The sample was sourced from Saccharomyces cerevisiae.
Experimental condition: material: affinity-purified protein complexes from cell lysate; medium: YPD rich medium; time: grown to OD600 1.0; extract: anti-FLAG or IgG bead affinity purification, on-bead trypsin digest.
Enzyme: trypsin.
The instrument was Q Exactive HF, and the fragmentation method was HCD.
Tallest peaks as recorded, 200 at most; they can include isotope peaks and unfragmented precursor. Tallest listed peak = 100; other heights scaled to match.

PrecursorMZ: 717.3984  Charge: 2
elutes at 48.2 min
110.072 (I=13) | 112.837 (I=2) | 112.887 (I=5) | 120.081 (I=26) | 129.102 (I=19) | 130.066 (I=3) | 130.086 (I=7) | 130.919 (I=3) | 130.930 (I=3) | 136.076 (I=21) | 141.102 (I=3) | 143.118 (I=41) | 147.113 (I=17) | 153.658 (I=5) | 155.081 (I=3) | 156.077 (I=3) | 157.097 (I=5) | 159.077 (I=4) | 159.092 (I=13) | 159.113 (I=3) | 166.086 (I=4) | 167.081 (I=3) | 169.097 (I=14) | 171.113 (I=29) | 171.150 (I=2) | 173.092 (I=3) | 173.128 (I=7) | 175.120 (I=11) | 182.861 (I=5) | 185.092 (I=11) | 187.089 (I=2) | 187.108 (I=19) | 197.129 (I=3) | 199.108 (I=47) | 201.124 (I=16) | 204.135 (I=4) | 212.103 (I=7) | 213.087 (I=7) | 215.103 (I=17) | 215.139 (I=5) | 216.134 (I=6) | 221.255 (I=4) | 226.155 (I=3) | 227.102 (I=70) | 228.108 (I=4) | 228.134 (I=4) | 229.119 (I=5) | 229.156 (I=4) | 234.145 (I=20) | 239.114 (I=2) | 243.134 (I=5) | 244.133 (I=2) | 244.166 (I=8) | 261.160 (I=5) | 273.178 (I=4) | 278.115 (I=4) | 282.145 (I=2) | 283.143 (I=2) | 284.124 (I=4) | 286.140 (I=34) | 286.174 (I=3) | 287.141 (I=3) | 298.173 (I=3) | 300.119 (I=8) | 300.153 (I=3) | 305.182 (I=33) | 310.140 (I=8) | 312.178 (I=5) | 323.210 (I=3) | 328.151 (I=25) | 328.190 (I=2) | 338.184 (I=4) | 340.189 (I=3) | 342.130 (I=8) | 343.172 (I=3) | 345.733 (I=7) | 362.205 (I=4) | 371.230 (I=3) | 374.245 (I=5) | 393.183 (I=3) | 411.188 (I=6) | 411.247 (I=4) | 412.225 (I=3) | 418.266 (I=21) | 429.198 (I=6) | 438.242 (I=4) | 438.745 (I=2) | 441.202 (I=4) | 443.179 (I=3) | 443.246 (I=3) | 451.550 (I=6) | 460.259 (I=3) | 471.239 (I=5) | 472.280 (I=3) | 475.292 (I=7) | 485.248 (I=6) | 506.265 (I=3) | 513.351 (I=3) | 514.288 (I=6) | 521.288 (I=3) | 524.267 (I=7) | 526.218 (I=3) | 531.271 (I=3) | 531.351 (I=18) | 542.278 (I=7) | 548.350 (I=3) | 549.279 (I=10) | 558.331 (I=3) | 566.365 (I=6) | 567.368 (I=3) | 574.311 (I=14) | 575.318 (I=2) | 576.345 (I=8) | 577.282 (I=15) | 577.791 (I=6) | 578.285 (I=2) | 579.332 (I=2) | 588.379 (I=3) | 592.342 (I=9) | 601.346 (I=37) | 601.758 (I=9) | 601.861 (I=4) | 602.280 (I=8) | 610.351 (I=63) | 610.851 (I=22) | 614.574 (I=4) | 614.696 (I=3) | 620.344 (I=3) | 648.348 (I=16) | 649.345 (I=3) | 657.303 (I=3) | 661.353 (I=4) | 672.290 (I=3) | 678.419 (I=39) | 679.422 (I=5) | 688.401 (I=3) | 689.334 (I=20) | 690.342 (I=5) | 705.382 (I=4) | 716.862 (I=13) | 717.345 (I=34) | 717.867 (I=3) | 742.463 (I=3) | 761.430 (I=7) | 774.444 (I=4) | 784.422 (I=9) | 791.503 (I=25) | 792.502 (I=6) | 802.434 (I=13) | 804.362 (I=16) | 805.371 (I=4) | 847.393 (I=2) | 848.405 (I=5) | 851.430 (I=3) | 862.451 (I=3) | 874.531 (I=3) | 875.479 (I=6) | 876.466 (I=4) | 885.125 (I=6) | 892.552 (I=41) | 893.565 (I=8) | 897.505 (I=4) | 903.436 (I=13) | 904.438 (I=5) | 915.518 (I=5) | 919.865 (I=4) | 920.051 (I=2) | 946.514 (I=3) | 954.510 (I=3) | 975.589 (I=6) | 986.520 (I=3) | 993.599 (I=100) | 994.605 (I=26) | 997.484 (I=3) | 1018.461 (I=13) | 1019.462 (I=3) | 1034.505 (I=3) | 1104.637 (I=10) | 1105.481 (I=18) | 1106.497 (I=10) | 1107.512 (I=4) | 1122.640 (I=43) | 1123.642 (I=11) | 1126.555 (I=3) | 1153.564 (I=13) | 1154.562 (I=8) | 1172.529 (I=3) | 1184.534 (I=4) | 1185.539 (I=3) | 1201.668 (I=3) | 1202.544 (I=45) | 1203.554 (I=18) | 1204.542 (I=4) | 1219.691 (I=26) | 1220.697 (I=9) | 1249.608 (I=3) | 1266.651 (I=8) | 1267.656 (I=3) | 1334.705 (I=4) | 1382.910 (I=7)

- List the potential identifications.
  VDPETTLFLIASK
ID confidence: very strong

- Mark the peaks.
  993.599  y9+
227.102  internal PE
610.351  y11++
199.108  internal PE-CO
1122.640  y10+
892.552  y8+
678.419  y6+
601.346  y11-H2O++
305.182  y3+
994.605  y9+ M+1
120.081  Imm-F
1219.691  y11+
791.503  y7+
328.151  internal PET
610.851  y11++ M+1
418.266  y4+
234.145  y2+
187.108  a2+
129.102  y1-H2O+
531.351  y5+
215.103  b2+
147.113  y1+
1123.642  y10+ M+1
185.092  internal DP-CO
1104.637  y10-H2O+
1220.697  y11+ M+1
310.140  internal PET-H2O
342.130  internal DPE
475.292  internal TLFL
130.086  y1-NH3+
542.278  internal PETTL
213.087  internal DP
975.589  y9-H2O+
429.198  internal PETT
792.502  y7+ M+1
216.134  y2-H2O+
261.160  internal LF
679.422  y6+ M+1
215.139  internal TL
374.245  internal LFL
441.202  b4+
362.205  internal TLF
228.108  internal PE M+1
159.077  internal AS
197.129  internal TL-H2O
443.179  internal DPET

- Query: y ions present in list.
  y1, y2, y3, y4, y5, y6, y7, y8, y9, y10 and y11.

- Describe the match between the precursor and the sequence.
  The error is +0.6 ppm relative to the theoretical m/z of 717.3979.

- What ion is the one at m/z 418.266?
  The ion y4+ accounts for m/z 418.266: the last 4 residues (IASK), charge 1+.